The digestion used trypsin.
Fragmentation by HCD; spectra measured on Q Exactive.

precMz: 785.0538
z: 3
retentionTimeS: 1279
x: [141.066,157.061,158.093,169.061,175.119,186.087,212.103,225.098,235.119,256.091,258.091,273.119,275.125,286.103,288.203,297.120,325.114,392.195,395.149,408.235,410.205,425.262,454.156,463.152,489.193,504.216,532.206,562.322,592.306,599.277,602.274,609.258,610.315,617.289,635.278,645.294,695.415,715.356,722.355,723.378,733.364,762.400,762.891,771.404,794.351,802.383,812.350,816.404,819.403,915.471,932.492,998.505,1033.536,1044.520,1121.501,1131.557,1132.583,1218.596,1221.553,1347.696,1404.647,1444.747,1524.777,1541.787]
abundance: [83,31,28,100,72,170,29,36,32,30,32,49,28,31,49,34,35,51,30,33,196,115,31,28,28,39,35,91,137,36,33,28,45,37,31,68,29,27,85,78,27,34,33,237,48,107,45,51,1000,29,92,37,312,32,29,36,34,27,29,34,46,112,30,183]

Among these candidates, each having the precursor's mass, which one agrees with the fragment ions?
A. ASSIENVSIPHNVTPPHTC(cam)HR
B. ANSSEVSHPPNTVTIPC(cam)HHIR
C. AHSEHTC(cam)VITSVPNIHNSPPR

ANSSEVSHPPNTVTIPC(cam)HHIR, choice B. The b and y ion matches total 4 for A, 19 for B and 1 for C.

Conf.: 0.99
Annotation:
158.093 → a2
169.061 → b2-NH3
175.119 → y1
186.087 → b2
212.103 → int. PN
225.098 → int. SH
235.119 → int. HP
256.091 → b3-NH3
258.091 → int. PC(cam)
273.119 → b3
275.125 → int. HH
288.203 → y2
395.149 → int. PC(cam)H
408.235 → y3-NH3
410.205 → y6²⁺
425.262 → y3
489.193 → b5
532.206 → int. PC(cam)HH
562.322 → y4
602.274 → b12-H2O²⁺
610.315 → int. PPNTVT
645.294 → int. PC(cam)HHI
722.355 → y5
762.400 → y13-H2O²⁺
762.891 → y13-NH3²⁺
771.404 → y13²⁺
802.383 → y6-NH3
812.350 → b8
816.404 → b16²⁺
819.403 → y6
932.492 → y7
1033.536 → y8
1221.553 → b12
1347.696 → y11
1404.647 → b14-NH3
1444.747 → y12
1524.777 → y13-NH3
1541.787 → y13